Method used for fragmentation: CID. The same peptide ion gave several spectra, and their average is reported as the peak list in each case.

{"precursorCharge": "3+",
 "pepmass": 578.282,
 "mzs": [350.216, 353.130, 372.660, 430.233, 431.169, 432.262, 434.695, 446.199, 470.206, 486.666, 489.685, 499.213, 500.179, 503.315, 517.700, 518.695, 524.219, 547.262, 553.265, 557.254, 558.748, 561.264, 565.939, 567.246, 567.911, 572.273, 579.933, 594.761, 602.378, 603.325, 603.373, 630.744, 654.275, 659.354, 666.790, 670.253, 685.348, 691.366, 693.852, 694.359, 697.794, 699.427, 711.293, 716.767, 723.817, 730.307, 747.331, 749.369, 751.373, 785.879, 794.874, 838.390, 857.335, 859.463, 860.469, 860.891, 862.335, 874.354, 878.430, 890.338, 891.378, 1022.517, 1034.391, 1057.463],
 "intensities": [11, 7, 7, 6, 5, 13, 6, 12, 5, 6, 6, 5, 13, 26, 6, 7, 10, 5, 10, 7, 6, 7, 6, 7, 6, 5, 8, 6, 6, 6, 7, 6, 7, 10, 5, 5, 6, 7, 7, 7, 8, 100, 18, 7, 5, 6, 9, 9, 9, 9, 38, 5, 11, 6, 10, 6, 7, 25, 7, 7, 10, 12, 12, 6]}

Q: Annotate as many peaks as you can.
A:
432.262 y4+
503.315 y5+ +A
602.378 y6+ +V
699.427 y7+ +P
350.216 y7++
859.463 y8+ +C[Carbamidomethyl]
430.233 y8++
1022.517 y9+ +Y
693.852 y12++ +NHL
751.373 y13++ +D
794.874 y14++ +S
838.390 y15++ +S
711.293 b7+
874.354 b8+ +Y
1034.391 b9+ +C[Carbamidomethyl]
517.700 b9++
685.348 y12-NH3++
785.879 y14-H2O++
857.335 b8-NH3+
572.273 precursor-H2O+++
694.359 y12++ isotope

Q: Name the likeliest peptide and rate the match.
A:
1) GSSDNHLYC[Carbamidomethyl]PVATAIK 99%

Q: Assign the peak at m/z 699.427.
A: Ion y7+ is the peak at m/z 699.427: the last 7 residues (PVATAIK), charge 1+.

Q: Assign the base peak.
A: For m/z 699.427, the assignment is y7+: the last 7 residues (PVATAIK), charge 1+.

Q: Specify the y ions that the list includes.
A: y4, y5, y6, y7, y8, y9, y12, y13, y14 and y15.